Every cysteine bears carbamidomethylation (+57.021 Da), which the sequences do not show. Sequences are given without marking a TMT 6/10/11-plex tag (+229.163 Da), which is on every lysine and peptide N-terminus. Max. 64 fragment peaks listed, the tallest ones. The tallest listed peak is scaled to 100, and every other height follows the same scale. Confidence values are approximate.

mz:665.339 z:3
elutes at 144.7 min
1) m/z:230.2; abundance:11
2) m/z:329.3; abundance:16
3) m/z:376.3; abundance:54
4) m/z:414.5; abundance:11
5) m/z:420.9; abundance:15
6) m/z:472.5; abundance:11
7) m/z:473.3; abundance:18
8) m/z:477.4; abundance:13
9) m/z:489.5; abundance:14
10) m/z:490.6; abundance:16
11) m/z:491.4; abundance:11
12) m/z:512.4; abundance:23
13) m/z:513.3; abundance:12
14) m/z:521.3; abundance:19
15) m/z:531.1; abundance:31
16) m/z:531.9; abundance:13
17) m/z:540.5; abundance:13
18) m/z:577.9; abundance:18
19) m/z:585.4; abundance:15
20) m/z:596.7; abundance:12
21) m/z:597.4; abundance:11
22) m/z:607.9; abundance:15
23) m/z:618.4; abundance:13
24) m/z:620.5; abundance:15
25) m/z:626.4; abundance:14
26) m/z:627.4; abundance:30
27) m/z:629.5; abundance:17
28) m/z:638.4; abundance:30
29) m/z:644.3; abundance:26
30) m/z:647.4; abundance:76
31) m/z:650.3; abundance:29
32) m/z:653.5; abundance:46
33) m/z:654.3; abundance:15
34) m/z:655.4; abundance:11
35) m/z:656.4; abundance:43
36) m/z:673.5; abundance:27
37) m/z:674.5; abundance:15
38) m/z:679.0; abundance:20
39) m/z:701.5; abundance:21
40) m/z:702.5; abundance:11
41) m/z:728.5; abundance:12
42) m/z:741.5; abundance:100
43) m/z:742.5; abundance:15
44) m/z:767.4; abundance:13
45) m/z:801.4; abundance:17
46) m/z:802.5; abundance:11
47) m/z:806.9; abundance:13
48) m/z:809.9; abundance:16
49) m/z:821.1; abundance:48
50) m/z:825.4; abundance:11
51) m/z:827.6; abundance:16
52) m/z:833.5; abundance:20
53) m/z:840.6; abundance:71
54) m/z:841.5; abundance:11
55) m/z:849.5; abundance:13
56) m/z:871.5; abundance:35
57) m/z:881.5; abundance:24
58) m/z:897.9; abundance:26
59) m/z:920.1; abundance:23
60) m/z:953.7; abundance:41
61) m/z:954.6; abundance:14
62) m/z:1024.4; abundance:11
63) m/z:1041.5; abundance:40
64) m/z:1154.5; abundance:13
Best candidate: VPSIDVLCNEFHTPH (99%)
PTMs: only the fixed ones; Molecular formula: C86[13C]4H137N22[15N]O26S; Calculated mass: 1992.9930 Da; Intensity explained: 44%; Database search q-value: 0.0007; Precursor neutral mass: 1992.995 Da; Cleavage: one end was not made by the enzyme
Explained peaks:
| m/z | ion |
|---|---|
| 329.3 | b1 |
| 473.3 | y4-H2O |
| 477.4 | b7^2 |
| 521.3 | y8^2 |
| 577.9 | y9^2 |
| 626.4 | b4 |
| 627.4 | y10^2 |
| 638.4 | y5 |
| 679.0 | b10^2 |
| 741.5 | b5 or y12^2 |
| 767.4 | y6 |
| 821.1 | b12^2 |
| 833.5 | y14^2 |
| 840.6 | b6 |
| 841.5 | b6 13C |
| 871.5 | b13^2 |
| 881.5 | y7 |
| 920.1 | b14^2 |
| 953.7 | b7 |
| 954.6 | b7 13C |
| 1041.5 | y8 |
| 1154.5 | y9 |

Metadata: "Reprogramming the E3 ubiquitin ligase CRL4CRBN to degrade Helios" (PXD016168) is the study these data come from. Species sampled: Homo sapiens. Sample details: run type: fraction series; strain: Jurkat; material: cells; health: T-cell acute lymphoblastic leukemia cell line; time: 4 hours; tmt channels: vehicle (DMSO) x3, ALV1 1 µM, ALV2 1 µM; fraction: 15. The protease used was trypsin. Acquisition: CID on Orbitrap Fusion Lumos. Low-resolution MS/MS; allow 0.5 m/z on fragment masses.